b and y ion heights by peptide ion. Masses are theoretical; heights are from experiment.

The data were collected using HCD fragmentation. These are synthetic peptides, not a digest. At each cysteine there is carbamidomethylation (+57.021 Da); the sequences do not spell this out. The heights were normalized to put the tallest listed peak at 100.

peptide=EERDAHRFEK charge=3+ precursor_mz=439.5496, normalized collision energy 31
147.113 : 62 "y1"
358.696 : 29 "y5(2+)"
369.662 : 5 "b6(2+)"
394.214 : 95 "y6(2+)"
415.194 : 26 "b3"
423.224 : 8 "y3"
447.712 : 35 "b7(2+)"
451.728 : 8 "y7(2+)"
521.247 : 24 "b8(2+)"
529.778 : 5 "y8(2+)"
530.221 : 96 "b4"
579.325 : 21 "y4"
585.768 : 100 "b9(2+)"
601.258 : 22 "b5"
716.384 : 9 "y5"

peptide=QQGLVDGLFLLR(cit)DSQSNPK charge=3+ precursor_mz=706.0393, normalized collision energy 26
147.113 : 2 "y1"
244.166 : 100 "y2"
257.124 : 11 "b2"
314.146 : 3 "b3"
427.230 : 3 "b4"
466.725 : 1 "y8(2+)"
579.809 : 3 "y10(2+)"
653.344 : 7 "y11(2+)"
709.886 : 2 "y12(2+)"
738.396 : 29 "y13(2+)"
795.910 : 91 "y14(2+)"
836.439 : 2 "b15(2+)"
845.444 : 87 "y15(2+)"
901.986 : 7 "y16(2+)"
930.497 : 48 "y17(2+)"
936.976 : 6 "b17(2+)"
994.526 : 2 "y18(2+)"

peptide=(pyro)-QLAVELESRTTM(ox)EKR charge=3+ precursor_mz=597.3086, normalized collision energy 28
175.119 : 2 "y1"
296.160 : 8 "b3"
303.214 : 4 "y2"
395.229 : 10 "b4"
469.248 : 1 "y7(2+)"
512.764 : 11 "y8(2+)"
524.271 : 4 "b5"
577.285 : 17 "y9(2+)"
633.827 : 48 "y10(2+)"
698.348 : 100 "y11(2+)"
747.883 : 20 "y12(2+)"
783.401 : 10 "y13(2+)"

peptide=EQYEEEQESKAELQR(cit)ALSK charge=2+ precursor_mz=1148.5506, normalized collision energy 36
147.113 : 18 "y1"
234.145 : 74 "y2"
258.108 : 97 "b2"
347.229 : 44 "y3"
418.266 : 100 "y4"
421.172 : 27 "b3"
550.214 : 15 "b4"
575.351 : 10 "y5"
679.257 : 17 "b5"
703.410 : 7 "y6"
808.300 : 14 "b6"
816.494 : 7 "y7"
936.358 : 7 "b7"
1016.573 : 11 "y9"
1065.401 : 4 "b8"
1231.700 : 11 "y11"
1351.565 : 8 "b11"
1480.607 : 6 "b12"
1593.692 : 4 "b13"

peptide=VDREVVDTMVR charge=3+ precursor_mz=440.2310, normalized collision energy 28
175.119 : 14 "y1"
203.118 : 1 "y3(2+)"
215.103 : 6 "b2"
250.627 : 3 "b4(2+)"
253.641 : 2 "y4(2+)"
274.187 : 19 "y2"
300.161 : 6 "b5(2+)"
371.204 : 3 "b3"
405.228 : 28 "y3"
407.209 : 3 "b7(2+)"
500.246 : 28 "b4"
506.276 : 53 "y4"
552.795 : 8 "y9(2+)"
599.315 : 100 "b5"
610.309 : 23 "y10(2+)"
621.302 : 94 "y5"
698.383 : 14 "b6"
720.371 : 14 "y6"
813.410 : 12 "b7"
914.458 : 3 "b8"

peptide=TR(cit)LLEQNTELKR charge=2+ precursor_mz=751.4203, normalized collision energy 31
175.119 : 23 "y1"
259.140 : 65 "b2"
303.214 : 10 "y2"
372.224 : 53 "b3"
416.298 : 12 "y3"
444.749 : 1 "y7(2+)"
485.308 : 8 "b4"
509.270 : 8 "y8(2+)"
545.341 : 6 "y4"
565.812 : 16 "y9(2+)"
614.351 : 5 "b5"
622.354 : 56 "y10(2+)"
646.388 : 12 "y5"
700.896 : 4 "y11(2+)"
742.409 : 8 "b6"
760.431 : 31 "y6"
888.490 : 58 "y7"
1017.532 : 100 "y8"
1130.616 : 85 "y9"
1243.700 : 100 "y10"

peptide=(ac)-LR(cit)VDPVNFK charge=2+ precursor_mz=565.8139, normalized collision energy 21
147.113 : 8 "y1"
294.181 : 5 "y2"
313.187 : 41 "b2"
408.224 : 4 "y3"
409.724 : 7 "y7(2+)"
412.255 : 12 "b3"
488.267 : 39 "y8(2+)"
604.345 : 41 "y5"
719.372 : 74 "y6"
818.441 : 100 "y7"

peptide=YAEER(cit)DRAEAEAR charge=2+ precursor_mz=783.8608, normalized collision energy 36
175.119 : 33 "y1"
235.108 : 20 "b2"
246.156 : 100 "y2"
364.150 : 10 "b3"
375.199 : 4 "y3"
401.712 : 51 "y7(2+)"
446.236 : 22 "y4"
459.225 : 9 "y8(2+)"
493.193 : 4 "b4"
537.768 : 2 "y9(2+)"
575.278 : 10 "y5"
602.289 : 6 "y10(2+)"
646.315 : 18 "y6"
802.417 : 7 "y7"
917.444 : 2 "y8"
1121.486 : 2 "b9"
1192.523 : 2 "b10"
1321.566 : 12 "b11"

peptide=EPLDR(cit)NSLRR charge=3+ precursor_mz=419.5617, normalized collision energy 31
175.119 : 39 "y1"
222.656 : 2 "y3(2+)"
266.172 : 11 "y4(2+)"
323.193 : 67 "y5(2+)"
331.220 : 2 "y2"
401.736 : 55 "y6(2+)"
444.304 : 2 "y3"
459.249 : 100 "y7(2+)"
515.791 : 84 "y8(2+)"
531.336 : 5 "y4"
564.318 : 3 "y9(2+)"
645.379 : 5 "y5"
726.342 : 5 "b6"